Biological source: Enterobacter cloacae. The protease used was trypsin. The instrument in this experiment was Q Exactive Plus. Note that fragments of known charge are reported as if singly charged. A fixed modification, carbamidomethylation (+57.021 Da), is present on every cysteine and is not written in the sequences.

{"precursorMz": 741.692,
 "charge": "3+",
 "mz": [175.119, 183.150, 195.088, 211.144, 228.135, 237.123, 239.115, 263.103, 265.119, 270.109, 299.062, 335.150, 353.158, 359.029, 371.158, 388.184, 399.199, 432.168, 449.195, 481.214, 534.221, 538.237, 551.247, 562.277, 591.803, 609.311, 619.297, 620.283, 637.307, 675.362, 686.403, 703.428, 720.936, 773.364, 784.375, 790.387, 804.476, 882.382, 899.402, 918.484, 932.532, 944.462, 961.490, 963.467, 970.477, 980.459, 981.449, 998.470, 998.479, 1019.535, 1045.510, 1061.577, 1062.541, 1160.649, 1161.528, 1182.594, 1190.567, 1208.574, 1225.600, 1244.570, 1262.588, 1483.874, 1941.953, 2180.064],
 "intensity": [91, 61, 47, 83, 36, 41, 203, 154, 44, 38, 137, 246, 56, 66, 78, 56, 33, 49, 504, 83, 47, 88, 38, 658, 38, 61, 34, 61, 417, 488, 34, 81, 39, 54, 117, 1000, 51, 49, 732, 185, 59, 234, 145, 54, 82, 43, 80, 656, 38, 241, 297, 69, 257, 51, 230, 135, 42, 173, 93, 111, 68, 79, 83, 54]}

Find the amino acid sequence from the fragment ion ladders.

Neutral precursor mass: 2222.054 Da, from m/z 741.692 at charge 3+.

y fragments, read from the C-terminus, starting with one water and one proton (19.018):
y1 175.119: +156.101 = R
y2 335.150: +160.031 = C(+57.02)
y3 449.195: +114.045 = N
y4 562.277: +113.082 = L/I
y5 675.362: +113.085 = L/I
y6 790.387: +115.025 = D
y7 961.490: +171.103 = K(+43.01)
y8 1062.541: +101.051 = T
y9 1225.600: +163.059 = Y
From the final y ion to the full peptide (MH+): 997.46 = unidentified residues

Reading from the N-terminal end, the b series starts at a proton (1.007):
b2 239.115: +238.108 = perhaps H + T (order unknown)
b3 353.158: +114.043 = N
b4 481.214: +128.056 = Q
b5 538.237: +57.023 = G
b6 637.307: +99.070 = V
b7 784.375: +147.068 = F
b8 899.402: +115.027 = D
b9 998.470: +99.068 = V
b10 1161.528: +163.058 = Y
b11 1262.588: +101.060 = T

From these steps alone: {238.108}NQGVFDVYTK[Carbamyl]DLLNCR. Leu and Ile weigh the same, so both are written L.

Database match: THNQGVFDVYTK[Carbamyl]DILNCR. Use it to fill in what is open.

Gap 238.108 -> TH (238.107)
The whole peptide comes to 2222.054 Da, against 2222.054 measured.

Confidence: 90%
Assigned peaks: 175.119 is y1+; 228.135 is int LN; 237.123 is int YT-CO; 239.115 is b2+; 263.103 is int FD; 265.119 is int YT; 335.150 is y2+; 353.158 is b3+; 388.184 is int TK[Carbamyl]D; 399.199 is int NQGV; 432.168 is y3-NH3+; 449.195 is y3+; 481.214 is b4+; 538.237 is b5+; 551.247 is int YTK[Carbamyl]D; 562.277 is y4+; 609.311 is a6+; 619.297 is b6-H2O+; 620.283 is b6-NH3+; 637.307 is b6+; 675.362 is y5+; 773.364 is y6-NH3+; 784.375 is b7+; 790.387 is y6+; 882.382 is b8-NH3+; 899.402 is b8+; 944.462 is y7-NH3+; 961.490 is y7+; 970.477 is a9+; 980.459 is b9-H2O+; 981.449 is b9-NH3+; 998.470 is b9+; 1045.510 is y8-NH3+; 1062.541 is y8+; 1161.528 is b10+; 1208.574 is y9-NH3+; 1225.600 is y9+; 1244.570 is b11-H2O+; 1262.588 is b11+